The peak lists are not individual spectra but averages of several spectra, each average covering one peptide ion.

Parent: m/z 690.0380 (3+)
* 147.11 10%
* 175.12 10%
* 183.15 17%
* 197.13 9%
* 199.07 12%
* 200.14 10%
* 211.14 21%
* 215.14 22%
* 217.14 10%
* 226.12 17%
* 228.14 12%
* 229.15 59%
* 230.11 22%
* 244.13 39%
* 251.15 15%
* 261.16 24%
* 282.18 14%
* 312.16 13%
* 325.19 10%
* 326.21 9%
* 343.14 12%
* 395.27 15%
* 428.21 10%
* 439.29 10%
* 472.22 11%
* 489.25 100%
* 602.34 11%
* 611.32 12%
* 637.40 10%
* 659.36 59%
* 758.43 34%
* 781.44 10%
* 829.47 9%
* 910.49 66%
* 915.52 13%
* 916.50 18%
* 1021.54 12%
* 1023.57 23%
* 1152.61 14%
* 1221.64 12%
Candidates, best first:
1. IPALIESGELESAVGLPMNK 99%
PTMs: none
Monoisotopic mass: 2067.0922 Da
Share of listed intensity explained: 66%
Backbone bonds with an ion: 15 of 19
Fragment annotation: y1 = 147.11; a2 = 183.15; b2 = 211.14; internal AVG = 228.14; y2-NH3 = 244.13; y2 = 261.16; b3 = 282.18; internal PMN = 343.14; b4 = 395.27; y4-NH3 = 472.22; y4 = 489.25; y5 = 602.34; b6 = 637.40; y6 = 659.36; y7 = 758.43; b8 = 781.44; y8 = 829.47; b9 = 910.49; y9 = 916.50; b10 = 1023.57; b11 = 1152.61; b12-H2O = 1221.64

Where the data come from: Species sampled: Escherichia coli. These are HCD spectra.